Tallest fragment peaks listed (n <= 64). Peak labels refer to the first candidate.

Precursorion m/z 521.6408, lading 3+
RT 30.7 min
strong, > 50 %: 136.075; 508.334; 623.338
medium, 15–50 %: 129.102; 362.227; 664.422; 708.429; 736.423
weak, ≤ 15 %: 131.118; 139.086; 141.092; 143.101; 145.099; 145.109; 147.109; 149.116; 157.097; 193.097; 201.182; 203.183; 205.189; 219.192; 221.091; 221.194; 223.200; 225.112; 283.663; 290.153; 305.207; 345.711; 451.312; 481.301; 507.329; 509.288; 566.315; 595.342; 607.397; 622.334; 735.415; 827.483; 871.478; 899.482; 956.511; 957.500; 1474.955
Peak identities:
- 451.312: y1
- 508.334: y2
- 607.397: y3
- 664.422: y4
- 827.483: y5
- 362.227: b1
- 566.315: b3
- 623.338: b4
- 736.423: b5
- 899.482: b6
- 956.511: b7
- 481.301: a2
- 595.342: a4
- 708.429: a5
- 129.102: internal GV-CO
- 157.097: internal GV
- 193.097: internal YG-CO
- 221.091: internal YG
- 136.075: Y immonium
- 305.207: intact tag
First choice: [iTRAQ8plex]-GFGGIYGVGK[iTRAQ8plex] - very high
Monoisotopic mass: 1561.9078 Da | Intensity explained: 77% | Bond coverage: 8 of 9 | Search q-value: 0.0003 | Order not shown by the fragments: F2-G3

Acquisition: Proteins were subjected to digestion with trypsin. Measurements were performed with Q Exactive as the instrument.